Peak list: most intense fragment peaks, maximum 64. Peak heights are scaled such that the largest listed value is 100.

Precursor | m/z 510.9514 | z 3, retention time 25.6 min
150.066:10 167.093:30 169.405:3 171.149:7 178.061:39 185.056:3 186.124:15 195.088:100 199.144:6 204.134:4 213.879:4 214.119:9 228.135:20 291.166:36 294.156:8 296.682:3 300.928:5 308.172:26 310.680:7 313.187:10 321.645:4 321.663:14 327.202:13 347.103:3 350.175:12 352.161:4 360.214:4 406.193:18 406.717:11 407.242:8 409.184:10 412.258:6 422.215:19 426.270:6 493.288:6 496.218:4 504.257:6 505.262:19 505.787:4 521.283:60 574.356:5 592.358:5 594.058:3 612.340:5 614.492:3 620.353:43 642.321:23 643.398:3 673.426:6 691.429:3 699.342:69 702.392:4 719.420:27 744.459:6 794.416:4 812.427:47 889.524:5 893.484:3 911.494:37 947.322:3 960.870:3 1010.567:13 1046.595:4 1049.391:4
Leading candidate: GHINVVVIGHVDSGK
Probability: 0.99
PTMs: none
Theoretical neutral mass: 1529.8314 Da
Error: +0.6 ppm
Observed mass: 1529.832 Da
Order taken from the database: G1-H2, G14-K15
Assigned peaks: 167.093 = a2, 171.149 = int VV-CO, 186.124 = y2-H2O, 195.088 = b2, 199.144 = int VV, 204.134 = y2, 214.119 = int NV, 228.135 = int IN, 291.166 = y3, 294.156 = int GHV, 308.172 = b3, 310.680 = b6++, 313.187 = int NVV, 321.663 = y6++, 327.202 = int INV, 350.175 = y7++, 352.161 = int HVD, 360.214 = b7++, 406.193 = y4, 406.717 = y8++, 407.242 = int VIGH, 409.184 = int GHVD, 412.258 = int NVVV, 422.215 = b4, 426.270 = int INVV, 493.288 = a5, 504.257 = b5-NH3, 505.262 = y5, 505.787 = y10++, 521.283 = b5, 592.358 = a6, 612.340 = y12++, 620.353 = b6, 642.321 = y6, 691.429 = a7, 699.342 = y7, 702.392 = b7-NH3, 719.420 = b7, 794.416 = y8-H2O, 812.427 = y8, 889.524 = b9, 893.484 = y9-H2O, 911.494 = y9, 1010.567 = y10

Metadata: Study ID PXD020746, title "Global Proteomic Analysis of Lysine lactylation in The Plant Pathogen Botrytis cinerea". Mycelia grown in YEPD, lysed in urea buffer, TCA/acetone precipitated, trypsin digested, high-pH reverse-phase fractionated, anti-lactyllysine immunoaffinity enriched; nanoLC C18 reversed-phase, Q Exactive Orbitrap data-dependent MS/MS. Sample details: organism: Botrytis cinerea; strain: B05.10; material: mycelium; genotype: wild type; medium: YEPD; extract: anti-lactyllysine enriched tryptic peptides. Proteins were proteolysed with trypsin. Recorded with HCD fragmentation (instrument: Q Exactive HF).